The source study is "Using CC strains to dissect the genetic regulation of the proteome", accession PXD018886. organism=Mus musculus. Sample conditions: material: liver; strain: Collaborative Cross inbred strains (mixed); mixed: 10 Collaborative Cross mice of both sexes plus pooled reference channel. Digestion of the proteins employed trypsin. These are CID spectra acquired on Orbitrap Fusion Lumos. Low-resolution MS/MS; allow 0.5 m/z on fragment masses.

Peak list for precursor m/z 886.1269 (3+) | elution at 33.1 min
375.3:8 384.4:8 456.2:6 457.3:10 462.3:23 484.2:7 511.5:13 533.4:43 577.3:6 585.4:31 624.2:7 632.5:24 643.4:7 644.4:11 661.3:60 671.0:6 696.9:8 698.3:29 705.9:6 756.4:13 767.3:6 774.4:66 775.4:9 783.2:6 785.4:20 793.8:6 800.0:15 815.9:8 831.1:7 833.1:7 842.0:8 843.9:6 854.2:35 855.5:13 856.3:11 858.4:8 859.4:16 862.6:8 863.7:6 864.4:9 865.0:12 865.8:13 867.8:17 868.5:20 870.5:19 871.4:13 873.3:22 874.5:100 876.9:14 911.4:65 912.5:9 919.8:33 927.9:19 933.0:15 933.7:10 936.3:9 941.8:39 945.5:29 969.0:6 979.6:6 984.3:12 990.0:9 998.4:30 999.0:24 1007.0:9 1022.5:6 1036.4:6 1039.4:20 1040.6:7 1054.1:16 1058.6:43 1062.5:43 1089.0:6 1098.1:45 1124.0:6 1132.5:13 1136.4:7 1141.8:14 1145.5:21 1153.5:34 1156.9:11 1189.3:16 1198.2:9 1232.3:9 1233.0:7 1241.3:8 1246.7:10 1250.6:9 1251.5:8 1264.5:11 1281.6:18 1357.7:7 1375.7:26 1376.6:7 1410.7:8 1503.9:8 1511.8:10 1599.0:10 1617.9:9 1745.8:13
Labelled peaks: y(3)+ 375.3; y(4)+ 462.3; y(5)+ 533.4; y(6)+ 661.3; y(7)+ 774.4; y(8)+ 911.4; y(8)++ 456.2; y(9)+ 1039.4; y(10)+ 1153.5; y(10)++ 577.3; y(11)+ 1281.6; y(12)+ 1410.7; y(12)++ 705.9; y(13)+ 1511.8; y(13)++ 756.4; y(14)++ 800.0; y(18)++ 1036.4; y(20)++ 1156.9; b(2)+ 457.3; b(3)+ 585.4; b(4)+ 698.3; b(5)+ 785.4; b(6)+ 945.5; b(7)+ 1058.6; b(8)+ 1145.5; b(9)+ 1246.7; b(10)+ 1375.7; b(11)+ 1503.9; b(12)+ 1617.9; b(13)+ 1745.8; b(13)++ 873.3; b(14)++ 941.8; b(15)++ 998.4; b(16)++ 1062.5; b(17)++ 1098.1; b(18)++ 1141.8; b(19)++ 1198.2; y(6)-H2O+ 643.4; y(6)-NH3+ 644.4; y(9)-NH3+ 1022.5; y(12)-H2O++ 696.9; b(10)-H2O+ 1357.7; b(13)-H2O++ 864.4; b(14)-H2O++ 933.0; b(17)-H2O++ 1089.0; b(18)-H2O++ 1132.5; b(19)-H2O++ 1189.3; b(15)-NH3++ or b(15)-H2O++ 990.0; y(7)+ isotope 775.4; y(8)+ isotope 912.5; b(10)+ isotope 1376.6
Proposed peptide: (tmt)-NLQLSC(cam)LSTEQNQHLQASLSR
Reliability: near certain
Also possible: none close
PTMs: a TMT 6/10/11-plex tag on the N-terminus and carbamidomethylation on C6; Molecular formula: C107[13C]4H187N34[15N]O38S; Share of listed intensity explained: 61%; Precursor neutral mass: 2655.359 Da; Order not fixed by the main ion series: S20-R21